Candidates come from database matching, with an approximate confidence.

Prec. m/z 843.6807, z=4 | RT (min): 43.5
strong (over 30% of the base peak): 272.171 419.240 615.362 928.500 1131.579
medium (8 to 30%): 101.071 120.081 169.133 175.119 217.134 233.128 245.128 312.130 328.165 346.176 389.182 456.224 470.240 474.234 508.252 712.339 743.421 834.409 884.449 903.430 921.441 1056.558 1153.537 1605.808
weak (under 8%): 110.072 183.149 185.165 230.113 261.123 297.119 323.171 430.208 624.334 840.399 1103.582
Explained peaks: Q immonium = 101.071 | H immonium = 110.072 | F immonium = 120.081 | y1 = 175.119 | int PF-CO = 217.134 | int TQ = 230.113 | int PF = 245.128 | y2 = 272.171 | b3 = 312.130 | int PGPA = 323.171 | int PFT-H2O = 328.165 | int PFT = 346.176 | y3 = 419.240 | int PAFN = 430.208 | int PGPAF = 470.240 | int PFTQ = 474.234 | b5 = 508.252 | y5 = 615.362 | int PTQSPL = 624.334 | y6 = 743.421 | b8 = 834.409 | y16^2 = 884.449 | b9-H2O = 903.430 | b9 = 921.441 | y8 = 928.500 | y9 = 1056.558 | a11 = 1103.582 | b11 = 1131.579
Candidate: SSHPVPTQSPLPFTQPGPAFNQQGQQPVFPR
Est. probability: 90%
Other possibilities: none
PTMs: none
Elemental formula: C153H227N43O44
Organism: Homo sapiens
Residues whose order the peaks leave open: S1-H3, P4-V5, P6-Q8, P10-L11, P12-Q15, P16-Q22, G24-Q25, P27-V28

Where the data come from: organism=Homo sapiens. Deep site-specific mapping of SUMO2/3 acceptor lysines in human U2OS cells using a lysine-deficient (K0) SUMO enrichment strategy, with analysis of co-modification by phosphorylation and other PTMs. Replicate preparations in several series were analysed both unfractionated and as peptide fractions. The data were collected using HCD fragmentation.